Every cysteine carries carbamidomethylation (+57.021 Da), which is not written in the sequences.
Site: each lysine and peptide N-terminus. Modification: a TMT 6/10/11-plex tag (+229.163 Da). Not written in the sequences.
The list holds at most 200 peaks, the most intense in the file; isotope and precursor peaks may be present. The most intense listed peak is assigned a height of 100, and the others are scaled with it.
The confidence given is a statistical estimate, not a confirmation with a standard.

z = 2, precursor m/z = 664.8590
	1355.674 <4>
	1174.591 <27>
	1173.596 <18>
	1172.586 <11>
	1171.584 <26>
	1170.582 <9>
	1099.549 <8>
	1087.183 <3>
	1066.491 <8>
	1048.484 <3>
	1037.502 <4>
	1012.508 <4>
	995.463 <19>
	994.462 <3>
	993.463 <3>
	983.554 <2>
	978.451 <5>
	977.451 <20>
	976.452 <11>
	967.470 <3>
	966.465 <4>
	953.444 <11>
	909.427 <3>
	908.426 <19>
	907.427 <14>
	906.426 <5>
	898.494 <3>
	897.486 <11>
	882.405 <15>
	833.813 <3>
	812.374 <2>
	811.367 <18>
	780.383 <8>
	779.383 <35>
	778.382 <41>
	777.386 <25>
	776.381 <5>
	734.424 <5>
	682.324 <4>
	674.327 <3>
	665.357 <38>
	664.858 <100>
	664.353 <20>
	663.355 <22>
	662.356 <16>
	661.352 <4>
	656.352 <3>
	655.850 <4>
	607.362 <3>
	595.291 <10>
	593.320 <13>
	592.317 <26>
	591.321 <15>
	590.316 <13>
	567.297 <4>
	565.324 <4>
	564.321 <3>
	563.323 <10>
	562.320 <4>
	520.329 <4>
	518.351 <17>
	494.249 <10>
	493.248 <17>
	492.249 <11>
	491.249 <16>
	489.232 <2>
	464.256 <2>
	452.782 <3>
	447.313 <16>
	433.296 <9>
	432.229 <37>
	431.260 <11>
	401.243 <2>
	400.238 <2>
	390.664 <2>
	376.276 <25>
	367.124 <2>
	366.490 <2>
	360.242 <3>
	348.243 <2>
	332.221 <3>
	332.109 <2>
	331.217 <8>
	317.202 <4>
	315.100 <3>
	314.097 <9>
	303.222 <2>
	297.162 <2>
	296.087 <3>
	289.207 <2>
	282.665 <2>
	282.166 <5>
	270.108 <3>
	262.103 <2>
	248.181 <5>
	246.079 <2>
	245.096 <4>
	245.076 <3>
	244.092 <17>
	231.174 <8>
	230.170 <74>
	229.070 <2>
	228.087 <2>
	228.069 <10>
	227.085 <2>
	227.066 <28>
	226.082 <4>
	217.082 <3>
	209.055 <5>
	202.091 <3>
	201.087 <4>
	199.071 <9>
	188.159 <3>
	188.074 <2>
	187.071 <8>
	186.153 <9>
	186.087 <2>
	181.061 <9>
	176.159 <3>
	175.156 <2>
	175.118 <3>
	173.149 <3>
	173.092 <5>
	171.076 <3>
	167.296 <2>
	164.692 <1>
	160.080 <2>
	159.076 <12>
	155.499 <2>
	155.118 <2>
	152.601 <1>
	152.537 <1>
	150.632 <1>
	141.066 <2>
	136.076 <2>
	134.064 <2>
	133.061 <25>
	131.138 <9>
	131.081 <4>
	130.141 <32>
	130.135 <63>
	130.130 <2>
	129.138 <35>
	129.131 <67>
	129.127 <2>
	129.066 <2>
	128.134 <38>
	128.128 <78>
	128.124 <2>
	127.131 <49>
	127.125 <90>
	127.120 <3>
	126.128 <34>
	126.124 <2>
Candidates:
1. SDYSEAAK	0.99
Calculated mass: 1327.7025 Da
Precursor error: +0.7 ppm
Bond coverage: 7 of 7
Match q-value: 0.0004
From protein: DNA-dependent protein kinase catalytic subunit (PRKDC, P78527)
Protein positions: 2963-2970
Organism: Homo sapiens
Measured neutral mass: 1327.703 Da
Peaks accounted for:
- precursor^2+, 664.858
- tag reporter, 127.125
- tag reporter, 128.128
- tag ion, 230.170
- tag reporter, 129.131
- tag reporter, 130.135
- tag reporter, 127.131
- precursor^2+ isotope, 665.357
- tag reporter, 128.134
- b(2), 432.229
- tag reporter, 129.138
- tag reporter, 126.128
- tag reporter, 130.141
- y(1), 376.276
- b(5), 811.367
- y(3), 518.351
- y(2), 447.313
- b(6), 882.405
- b(7), 953.444
- y(6), 897.486
- b(3), 595.291
- tag reporter, 131.138
- tag ion isotope, 231.174
- y(5), 734.424
- precursor-H2O^2+, 655.850
- b(4), 682.324
- y(7), 1012.508
- a(3), 567.297
- b(1), 317.202
- tag reporter, 127.120
- y(6) isotope, 898.494
- precursor-H2O^2+ isotope, 656.352
- b(5) isotope, 812.374
- tag reporter, 129.127
- a(1), 289.207
- immonium Y, 136.076
- tag reporter, 128.124
- tag reporter, 130.130
- tag reporter, 126.124

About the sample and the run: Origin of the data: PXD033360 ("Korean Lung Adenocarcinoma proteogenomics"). Sampled organism(s): Homo sapiens. Proteolytic enzyme: trypsin. Fragmentation was carried out by HCD, with Q Exactive as the instrument.